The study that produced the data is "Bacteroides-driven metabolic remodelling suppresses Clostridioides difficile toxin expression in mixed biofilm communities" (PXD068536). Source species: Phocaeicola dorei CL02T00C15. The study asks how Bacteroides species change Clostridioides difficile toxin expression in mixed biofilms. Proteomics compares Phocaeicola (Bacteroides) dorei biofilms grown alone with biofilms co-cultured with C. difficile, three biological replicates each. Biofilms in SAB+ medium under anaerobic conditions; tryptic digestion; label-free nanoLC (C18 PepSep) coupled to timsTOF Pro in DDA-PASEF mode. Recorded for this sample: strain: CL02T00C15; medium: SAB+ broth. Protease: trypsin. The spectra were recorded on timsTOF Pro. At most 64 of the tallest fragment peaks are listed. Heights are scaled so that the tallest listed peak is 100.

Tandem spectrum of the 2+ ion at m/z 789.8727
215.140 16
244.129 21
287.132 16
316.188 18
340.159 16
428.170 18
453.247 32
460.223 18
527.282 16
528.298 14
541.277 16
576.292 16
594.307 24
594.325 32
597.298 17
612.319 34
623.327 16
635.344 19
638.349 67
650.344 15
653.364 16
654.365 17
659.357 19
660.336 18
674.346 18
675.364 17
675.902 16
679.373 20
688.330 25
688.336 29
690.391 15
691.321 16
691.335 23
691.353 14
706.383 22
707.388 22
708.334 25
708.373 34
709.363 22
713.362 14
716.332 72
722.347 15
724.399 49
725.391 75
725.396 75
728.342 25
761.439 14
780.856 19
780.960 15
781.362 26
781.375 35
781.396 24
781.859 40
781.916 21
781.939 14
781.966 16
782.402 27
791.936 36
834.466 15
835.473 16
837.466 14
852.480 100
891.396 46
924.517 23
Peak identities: 597.298 (y5), 728.342 (y6 +M), 891.396 (y7 +Y), 716.332 (y12^2), 460.223 (b4), 688.330 (b6 +DI), 660.336 (a6), 780.856 (precursor-H2O^2), 781.362 (precursor-NH3^2), 781.859 (precursor-NH3^2 13C)
Ranked matches: {"FPNTDIYMSFTSR": "very likely, 90%"}
Mods: none; Bond coverage: 5 of 12; Neutral mass: 1577.731 Da; Residues whose order the peaks leave open: P2-T4, D5-I6, S9-R13